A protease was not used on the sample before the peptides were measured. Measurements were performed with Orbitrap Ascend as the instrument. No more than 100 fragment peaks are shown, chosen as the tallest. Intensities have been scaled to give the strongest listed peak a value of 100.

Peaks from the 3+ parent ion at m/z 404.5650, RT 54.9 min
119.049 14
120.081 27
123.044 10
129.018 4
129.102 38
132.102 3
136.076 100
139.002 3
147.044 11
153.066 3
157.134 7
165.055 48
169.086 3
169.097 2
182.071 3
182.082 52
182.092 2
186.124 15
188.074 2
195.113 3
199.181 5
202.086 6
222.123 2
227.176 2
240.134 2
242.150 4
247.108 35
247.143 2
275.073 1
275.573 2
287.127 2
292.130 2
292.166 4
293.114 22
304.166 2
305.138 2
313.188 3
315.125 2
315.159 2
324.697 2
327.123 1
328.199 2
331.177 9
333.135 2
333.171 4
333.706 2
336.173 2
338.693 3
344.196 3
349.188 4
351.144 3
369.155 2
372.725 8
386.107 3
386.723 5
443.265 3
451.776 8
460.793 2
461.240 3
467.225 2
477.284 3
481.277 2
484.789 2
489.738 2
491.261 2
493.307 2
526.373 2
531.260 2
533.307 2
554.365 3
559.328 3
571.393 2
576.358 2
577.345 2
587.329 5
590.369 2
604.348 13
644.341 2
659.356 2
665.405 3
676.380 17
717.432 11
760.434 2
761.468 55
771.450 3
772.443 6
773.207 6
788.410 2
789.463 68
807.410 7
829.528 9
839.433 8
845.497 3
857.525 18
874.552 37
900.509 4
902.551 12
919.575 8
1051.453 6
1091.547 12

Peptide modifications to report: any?
Modifications to report: none.

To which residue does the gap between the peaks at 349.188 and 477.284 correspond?
Here the gap is 128.096, a match for lysine (K) with its residue mass of 128.095.

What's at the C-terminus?
That is tyrosine (Y).

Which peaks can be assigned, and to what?
136.08 -> immonium Y; 169.10 -> b2-17; 182.08 -> y1; 186.12 -> b2; 292.13 -> y2-18; 293.11 -> y2-17; 313.19 -> internal QAL; 328.20 -> internal KQA; 331.18 -> b3-18; 338.69 -> b6^2; 349.19 -> b3; 386.72 -> b7-17^2; 443.27 -> b8-17^2; 451.78 -> b8^2; 477.28 -> b4; 491.26 -> internal YKQA; 587.33 -> b5-18; 659.36 -> b6-17; 676.38 -> b6; 761.47 -> a7; 771.45 -> b7-18; 772.44 -> b7-17; 789.46 -> b7; 874.55 -> a8; 902.55 -> b8

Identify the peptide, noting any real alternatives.
1) GKYKQALLQY - 99%

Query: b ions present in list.
b2, b3, b4, b6, b7 and b8.

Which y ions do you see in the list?
y1.

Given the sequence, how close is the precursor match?
By calculation the m/z is 404.5643, which means an error of +1.8 ppm.

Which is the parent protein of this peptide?
Peptidyl-prolyl cis-trans isomerase FKBP4 (FKBP4, Q02790), residues 284 to 293.